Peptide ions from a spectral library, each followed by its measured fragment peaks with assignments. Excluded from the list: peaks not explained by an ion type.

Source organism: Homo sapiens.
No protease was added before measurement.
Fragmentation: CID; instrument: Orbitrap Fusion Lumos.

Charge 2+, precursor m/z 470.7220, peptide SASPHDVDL
(159.076 8)[b2+] (246.108 5)[b3+] (247.128 28)[y2+] (382.682 36)[y7-H2O++] (391.687 24)[y7++]
(396.168 10)[b8-H2O++] (405.175 9)[b8++] (598.286 9)[y5+] (676.305 10)[b7-H2O+] (694.317 31)[b7+]
(695.331 23)[y6+] (782.366 100)[y7+] (791.332 21)[b8-H2O+] (809.344 42)[b8+]
Probability correct: 99%